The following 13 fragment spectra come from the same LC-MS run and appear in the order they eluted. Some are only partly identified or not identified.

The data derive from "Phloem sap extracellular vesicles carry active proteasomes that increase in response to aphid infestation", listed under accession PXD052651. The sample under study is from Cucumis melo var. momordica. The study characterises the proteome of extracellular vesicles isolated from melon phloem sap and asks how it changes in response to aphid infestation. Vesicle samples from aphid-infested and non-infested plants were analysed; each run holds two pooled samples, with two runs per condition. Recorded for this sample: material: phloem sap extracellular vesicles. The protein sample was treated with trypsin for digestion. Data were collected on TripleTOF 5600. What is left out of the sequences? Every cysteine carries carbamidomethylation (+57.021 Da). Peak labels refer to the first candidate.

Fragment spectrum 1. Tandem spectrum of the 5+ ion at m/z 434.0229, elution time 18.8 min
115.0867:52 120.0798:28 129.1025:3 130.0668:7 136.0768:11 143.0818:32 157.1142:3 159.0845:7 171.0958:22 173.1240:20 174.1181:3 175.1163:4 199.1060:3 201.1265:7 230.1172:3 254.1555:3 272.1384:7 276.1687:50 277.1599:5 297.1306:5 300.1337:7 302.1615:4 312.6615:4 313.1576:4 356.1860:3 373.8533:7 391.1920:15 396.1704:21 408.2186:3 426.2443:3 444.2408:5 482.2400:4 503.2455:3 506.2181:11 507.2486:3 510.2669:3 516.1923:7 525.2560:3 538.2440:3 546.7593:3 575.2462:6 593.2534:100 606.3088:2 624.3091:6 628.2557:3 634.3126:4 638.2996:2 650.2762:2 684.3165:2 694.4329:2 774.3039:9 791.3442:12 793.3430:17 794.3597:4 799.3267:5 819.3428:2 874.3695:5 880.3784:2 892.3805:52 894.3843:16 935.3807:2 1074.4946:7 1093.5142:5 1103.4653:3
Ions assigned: -
Peptide call: not identified
Measured neutral mass: 2165.078 Da

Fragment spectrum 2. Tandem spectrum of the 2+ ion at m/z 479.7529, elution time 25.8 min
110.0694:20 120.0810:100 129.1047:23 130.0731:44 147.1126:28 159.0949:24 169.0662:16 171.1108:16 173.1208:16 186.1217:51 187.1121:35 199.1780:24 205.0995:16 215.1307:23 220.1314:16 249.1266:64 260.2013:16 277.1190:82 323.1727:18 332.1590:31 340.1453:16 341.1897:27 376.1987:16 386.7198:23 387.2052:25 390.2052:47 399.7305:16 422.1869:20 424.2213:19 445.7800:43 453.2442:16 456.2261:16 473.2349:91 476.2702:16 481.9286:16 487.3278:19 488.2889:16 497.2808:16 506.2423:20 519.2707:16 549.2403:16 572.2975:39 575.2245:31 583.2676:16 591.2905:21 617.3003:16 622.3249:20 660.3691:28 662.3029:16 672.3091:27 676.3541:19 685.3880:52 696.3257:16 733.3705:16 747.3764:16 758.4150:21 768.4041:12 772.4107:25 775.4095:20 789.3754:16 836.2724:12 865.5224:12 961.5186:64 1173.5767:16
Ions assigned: -
Peptide call: no peptide assigned
Measured neutral mass: 957.491 Da

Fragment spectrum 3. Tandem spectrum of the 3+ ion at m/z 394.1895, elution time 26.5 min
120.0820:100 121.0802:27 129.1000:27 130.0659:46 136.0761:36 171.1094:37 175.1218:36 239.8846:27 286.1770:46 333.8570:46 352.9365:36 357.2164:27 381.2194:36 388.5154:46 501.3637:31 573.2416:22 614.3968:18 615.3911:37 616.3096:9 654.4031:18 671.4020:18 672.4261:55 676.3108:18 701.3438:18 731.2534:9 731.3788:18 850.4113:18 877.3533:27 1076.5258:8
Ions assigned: -
Peptide call: no confident match
Measured neutral mass: 1179.547 Da

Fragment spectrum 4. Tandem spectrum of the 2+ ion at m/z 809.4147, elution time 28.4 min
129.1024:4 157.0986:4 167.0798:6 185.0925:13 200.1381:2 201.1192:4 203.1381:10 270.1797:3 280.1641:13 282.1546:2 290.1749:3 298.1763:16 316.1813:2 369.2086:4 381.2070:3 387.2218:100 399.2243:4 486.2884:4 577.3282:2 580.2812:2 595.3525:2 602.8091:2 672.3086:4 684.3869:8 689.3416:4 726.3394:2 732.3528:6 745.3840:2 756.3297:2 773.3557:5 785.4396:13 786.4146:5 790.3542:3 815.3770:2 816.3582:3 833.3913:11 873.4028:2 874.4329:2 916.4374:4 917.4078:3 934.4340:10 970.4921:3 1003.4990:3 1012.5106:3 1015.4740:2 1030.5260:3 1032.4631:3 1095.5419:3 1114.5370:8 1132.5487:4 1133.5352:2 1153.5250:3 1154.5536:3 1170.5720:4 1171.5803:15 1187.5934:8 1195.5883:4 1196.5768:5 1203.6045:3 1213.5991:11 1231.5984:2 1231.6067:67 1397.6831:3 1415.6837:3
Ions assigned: -
Peptide call: unknown
Measured neutral mass: 1616.815 Da

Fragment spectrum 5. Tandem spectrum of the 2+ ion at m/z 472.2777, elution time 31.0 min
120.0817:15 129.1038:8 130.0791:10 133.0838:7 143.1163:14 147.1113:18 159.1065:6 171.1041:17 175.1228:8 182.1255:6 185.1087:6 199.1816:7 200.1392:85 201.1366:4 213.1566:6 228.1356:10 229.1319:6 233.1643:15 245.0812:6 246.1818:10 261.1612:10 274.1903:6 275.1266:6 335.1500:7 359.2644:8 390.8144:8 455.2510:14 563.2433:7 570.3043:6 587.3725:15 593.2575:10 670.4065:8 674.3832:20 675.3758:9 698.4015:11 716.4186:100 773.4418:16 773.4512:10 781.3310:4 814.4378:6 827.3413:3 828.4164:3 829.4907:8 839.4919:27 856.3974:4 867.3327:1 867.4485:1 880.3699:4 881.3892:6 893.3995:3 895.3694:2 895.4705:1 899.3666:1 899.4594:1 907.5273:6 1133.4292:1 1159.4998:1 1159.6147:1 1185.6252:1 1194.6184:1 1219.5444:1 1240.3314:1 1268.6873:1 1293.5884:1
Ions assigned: y6 716.42 | a2 200.14 | y1 147.11 | y5 587.37 | y6-H2O 698.40 | b2 228.14 | y2 246.18 | y3 359.26 | y7 829.49
Peptide call: NIEDILVK
How sure: 90%
Modifications: none
Cleavages seen: 6 of 7
Measured neutral mass: 942.541 Da

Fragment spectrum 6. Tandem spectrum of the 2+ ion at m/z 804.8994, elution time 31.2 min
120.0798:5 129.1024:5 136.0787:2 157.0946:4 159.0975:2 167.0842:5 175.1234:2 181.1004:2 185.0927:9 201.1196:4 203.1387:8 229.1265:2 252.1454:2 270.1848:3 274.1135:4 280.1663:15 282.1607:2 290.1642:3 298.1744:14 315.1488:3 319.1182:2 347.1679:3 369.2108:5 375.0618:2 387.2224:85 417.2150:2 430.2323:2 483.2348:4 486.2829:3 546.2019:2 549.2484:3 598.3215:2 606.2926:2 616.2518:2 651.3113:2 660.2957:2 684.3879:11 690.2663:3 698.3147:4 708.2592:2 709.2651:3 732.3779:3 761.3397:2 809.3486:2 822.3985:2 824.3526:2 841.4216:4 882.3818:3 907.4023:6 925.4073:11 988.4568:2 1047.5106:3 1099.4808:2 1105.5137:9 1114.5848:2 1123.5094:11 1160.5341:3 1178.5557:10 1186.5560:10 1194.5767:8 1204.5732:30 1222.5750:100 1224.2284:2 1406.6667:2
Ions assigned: -
Peptide call: not identified
Measured neutral mass: 1607.784 Da

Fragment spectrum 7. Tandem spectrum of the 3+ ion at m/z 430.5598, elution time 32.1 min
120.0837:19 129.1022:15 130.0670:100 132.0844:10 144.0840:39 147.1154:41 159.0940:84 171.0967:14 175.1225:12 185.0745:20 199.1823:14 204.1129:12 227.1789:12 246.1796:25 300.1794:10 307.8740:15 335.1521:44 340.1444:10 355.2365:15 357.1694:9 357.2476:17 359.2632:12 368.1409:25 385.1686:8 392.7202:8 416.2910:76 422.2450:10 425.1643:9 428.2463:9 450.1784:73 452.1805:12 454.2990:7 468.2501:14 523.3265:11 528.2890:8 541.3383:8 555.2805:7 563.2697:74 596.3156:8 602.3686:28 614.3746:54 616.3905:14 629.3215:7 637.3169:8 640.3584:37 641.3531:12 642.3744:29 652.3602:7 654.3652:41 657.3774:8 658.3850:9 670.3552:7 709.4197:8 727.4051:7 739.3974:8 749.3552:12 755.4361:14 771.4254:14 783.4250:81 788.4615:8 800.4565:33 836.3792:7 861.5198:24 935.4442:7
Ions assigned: -
Peptide call: not identified
Measured neutral mass: 1288.658 Da

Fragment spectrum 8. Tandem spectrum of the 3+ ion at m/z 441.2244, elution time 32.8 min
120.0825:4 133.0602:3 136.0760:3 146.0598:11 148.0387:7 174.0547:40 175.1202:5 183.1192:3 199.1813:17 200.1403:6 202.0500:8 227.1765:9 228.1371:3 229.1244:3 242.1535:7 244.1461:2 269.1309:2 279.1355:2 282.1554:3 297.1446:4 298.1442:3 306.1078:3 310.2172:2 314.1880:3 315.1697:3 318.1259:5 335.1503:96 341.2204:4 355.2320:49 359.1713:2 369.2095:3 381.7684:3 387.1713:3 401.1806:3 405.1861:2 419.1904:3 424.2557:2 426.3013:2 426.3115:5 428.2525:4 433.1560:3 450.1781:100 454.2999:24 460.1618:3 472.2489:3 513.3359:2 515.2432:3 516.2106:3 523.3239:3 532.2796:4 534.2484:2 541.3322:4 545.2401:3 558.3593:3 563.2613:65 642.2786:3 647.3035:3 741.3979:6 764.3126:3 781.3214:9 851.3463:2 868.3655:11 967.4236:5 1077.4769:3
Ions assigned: -
Peptide call: not identified
Measured neutral mass: 1320.651 Da

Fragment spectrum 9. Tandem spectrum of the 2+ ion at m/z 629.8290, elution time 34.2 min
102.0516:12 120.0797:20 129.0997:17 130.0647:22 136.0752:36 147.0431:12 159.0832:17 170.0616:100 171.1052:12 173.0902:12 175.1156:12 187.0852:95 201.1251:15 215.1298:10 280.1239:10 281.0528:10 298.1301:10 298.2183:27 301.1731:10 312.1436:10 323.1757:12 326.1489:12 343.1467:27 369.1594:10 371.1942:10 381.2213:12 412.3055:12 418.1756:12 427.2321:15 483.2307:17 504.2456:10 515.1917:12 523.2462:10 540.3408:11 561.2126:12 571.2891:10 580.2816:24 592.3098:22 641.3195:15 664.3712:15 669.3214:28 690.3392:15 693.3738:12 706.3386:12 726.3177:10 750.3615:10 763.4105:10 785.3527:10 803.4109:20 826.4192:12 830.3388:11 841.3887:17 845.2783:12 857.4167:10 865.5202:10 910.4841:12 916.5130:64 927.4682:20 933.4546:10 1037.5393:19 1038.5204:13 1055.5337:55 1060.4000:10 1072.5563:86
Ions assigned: -
Peptide call: unassigned
Measured neutral mass: 1257.643 Da

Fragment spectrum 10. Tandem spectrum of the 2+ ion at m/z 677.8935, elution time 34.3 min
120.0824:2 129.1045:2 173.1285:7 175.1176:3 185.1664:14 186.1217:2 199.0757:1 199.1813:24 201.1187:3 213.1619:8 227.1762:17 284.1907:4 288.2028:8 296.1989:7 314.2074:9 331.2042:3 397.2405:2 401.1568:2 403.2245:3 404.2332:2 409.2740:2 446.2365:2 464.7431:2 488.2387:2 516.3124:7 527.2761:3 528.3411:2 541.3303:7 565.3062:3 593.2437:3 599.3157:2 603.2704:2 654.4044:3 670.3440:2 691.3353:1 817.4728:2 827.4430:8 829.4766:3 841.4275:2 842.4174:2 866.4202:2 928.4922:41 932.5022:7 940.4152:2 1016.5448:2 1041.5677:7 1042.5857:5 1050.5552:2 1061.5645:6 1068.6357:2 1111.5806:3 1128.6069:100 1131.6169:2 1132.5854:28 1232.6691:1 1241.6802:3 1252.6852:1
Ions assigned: y10 1128.61 | y8 928.49 | a2 199.18 | b2 227.18 | b3 314.21 | b3-H2O 296.20 | y9 1041.57 | y11 1241.68 | y1 175.12 | y10-NH3 1111.58 | b4-H2O 409.27 | y8^2 464.74
Peptide call: ILSIGEKKSHSR
How sure: 80%
Measured neutral mass: 1353.772 Da

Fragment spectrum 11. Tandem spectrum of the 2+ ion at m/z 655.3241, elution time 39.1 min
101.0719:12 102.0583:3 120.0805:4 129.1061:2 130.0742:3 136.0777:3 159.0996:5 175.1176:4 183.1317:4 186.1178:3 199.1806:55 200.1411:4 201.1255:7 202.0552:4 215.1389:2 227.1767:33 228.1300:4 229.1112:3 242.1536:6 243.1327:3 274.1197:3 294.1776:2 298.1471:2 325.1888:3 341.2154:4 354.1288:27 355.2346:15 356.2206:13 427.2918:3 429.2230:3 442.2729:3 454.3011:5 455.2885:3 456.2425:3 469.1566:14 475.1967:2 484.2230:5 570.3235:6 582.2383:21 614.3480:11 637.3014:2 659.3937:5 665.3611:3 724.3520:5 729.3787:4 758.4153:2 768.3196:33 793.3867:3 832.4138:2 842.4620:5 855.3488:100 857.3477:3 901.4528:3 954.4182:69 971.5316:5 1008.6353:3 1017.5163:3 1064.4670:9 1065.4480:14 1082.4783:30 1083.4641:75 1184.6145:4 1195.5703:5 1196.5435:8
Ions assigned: -
Peptide call: no peptide assigned
Measured neutral mass: 1308.634 Da

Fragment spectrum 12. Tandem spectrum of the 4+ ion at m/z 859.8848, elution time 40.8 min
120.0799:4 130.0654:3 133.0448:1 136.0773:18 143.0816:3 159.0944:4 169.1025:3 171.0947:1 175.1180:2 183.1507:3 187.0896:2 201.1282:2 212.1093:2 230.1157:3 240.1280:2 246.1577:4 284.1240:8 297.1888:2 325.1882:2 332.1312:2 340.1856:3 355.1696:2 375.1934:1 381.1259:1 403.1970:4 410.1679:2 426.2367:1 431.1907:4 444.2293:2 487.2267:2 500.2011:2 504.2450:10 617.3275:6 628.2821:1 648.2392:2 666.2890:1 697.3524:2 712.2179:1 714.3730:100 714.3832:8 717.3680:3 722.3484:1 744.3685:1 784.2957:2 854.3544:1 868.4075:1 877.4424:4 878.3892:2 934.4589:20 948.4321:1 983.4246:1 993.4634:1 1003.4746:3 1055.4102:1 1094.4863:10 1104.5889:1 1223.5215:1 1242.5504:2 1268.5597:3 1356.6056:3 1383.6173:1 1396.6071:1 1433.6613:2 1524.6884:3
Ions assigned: -
Peptide call: no peptide assigned
Measured neutral mass: 3435.510 Da

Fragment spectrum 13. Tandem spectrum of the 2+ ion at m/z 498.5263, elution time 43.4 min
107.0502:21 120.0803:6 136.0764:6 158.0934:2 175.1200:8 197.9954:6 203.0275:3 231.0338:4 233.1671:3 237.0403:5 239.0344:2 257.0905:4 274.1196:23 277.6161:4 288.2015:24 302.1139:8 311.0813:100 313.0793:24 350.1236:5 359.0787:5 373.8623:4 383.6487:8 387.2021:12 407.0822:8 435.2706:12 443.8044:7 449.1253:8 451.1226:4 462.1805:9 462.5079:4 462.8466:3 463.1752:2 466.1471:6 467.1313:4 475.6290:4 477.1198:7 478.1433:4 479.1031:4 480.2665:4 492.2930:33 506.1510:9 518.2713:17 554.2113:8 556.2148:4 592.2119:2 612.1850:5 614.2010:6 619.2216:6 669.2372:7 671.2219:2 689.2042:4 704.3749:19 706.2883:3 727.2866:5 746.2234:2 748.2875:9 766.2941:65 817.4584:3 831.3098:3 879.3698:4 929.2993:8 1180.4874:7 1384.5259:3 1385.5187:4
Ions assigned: -
Peptide call: unassigned
Measured neutral mass: 995.038 Da